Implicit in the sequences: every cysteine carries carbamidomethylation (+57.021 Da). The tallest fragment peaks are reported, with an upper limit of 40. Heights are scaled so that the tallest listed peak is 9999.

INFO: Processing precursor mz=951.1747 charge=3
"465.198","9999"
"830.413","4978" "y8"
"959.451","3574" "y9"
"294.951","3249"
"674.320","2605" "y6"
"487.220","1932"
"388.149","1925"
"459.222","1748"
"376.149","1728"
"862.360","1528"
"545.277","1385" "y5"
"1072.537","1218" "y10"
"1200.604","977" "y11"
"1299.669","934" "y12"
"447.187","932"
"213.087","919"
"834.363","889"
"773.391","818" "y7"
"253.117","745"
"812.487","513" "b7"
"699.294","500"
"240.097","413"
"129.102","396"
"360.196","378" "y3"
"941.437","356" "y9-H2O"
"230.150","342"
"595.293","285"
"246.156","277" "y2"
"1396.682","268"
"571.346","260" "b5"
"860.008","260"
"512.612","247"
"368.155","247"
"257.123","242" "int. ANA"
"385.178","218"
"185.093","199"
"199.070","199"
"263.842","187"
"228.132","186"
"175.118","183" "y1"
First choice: VTKLELQQQQQQVVQLEGVENANAR at M+1 (highly likely, 90%)
Modifications: none
Calculated monoisotopic mass: 2849.4995 Da
Explained intensity: 39%
Cleavages seen: 13 of 24
From protein: Transmembrane and coiled-coil domains protein 2 (TMCC2, O75069)
Position in protein: 616-640
Organism: Homo sapiens
Stretches of unproven order: V1-E5, L6-Q7, Q8-V13, N21-A22

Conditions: This one is from Homo sapiens. Digestion was done with trypsin. Tandem mass spectra were obtained by HCD.